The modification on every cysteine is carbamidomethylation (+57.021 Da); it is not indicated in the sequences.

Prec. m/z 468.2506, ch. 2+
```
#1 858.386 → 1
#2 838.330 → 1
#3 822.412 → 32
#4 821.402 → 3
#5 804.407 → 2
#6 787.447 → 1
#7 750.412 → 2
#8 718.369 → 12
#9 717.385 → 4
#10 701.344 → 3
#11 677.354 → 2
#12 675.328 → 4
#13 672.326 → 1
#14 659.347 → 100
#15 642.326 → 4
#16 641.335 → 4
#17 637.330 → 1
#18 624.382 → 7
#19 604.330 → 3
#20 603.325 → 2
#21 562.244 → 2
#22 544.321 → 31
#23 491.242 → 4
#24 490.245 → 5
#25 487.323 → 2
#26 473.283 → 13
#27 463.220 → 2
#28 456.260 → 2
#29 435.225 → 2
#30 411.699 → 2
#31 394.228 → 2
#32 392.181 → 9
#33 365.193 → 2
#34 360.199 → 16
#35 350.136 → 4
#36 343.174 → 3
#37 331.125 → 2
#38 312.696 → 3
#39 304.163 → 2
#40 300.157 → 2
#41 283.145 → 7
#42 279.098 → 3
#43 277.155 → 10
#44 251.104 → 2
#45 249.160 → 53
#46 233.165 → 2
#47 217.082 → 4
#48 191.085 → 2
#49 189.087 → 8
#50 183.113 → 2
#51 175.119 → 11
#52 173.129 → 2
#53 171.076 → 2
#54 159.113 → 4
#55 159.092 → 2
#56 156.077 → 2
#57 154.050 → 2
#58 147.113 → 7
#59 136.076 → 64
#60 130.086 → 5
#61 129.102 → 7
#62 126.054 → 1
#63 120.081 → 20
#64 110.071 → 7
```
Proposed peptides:
1. LYDALGQR (0.99)
Chemical formula: C41H66N12O13 | Monoisotopic mass: 934.4872 Da | Share of listed intensity explained: 70% | Bond coverage: 6 of 7 | Neutral mass: 934.487 Da | Cleavage: one end was not made by the enzyme | Residues whose order the peaks leave open: G6-Q7
Peak labels: y_1 (175.119), y_3 (360.199), y_4 (473.283), y_5 (544.321), y_6 (659.347), y_7 (822.412), b_2 (277.155), b_3 (392.181), b_4 (463.220), y_3-NH3 (343.174), y_4-NH3 (456.260), y_6-H2O (641.335), y_6-NH3 (642.326), y_7-H2O (804.407), a_2 (249.160), a_4 (435.225), internal-YD-CO (251.104), internal-YD (279.098), internal-DAL (300.157), internal-YDA (350.136), imm Y (136.076)

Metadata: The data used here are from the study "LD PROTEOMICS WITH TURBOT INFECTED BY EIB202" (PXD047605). The sample analysed here came from Scophthalmus maximus. Recorded for this sample: material: liver lipid droplets; time: 48 hours post-injection; treatment: PBS injection (control). Proteolytic enzyme: trypsin. Fragmentation by HCD; spectra measured on Q Exactive HF.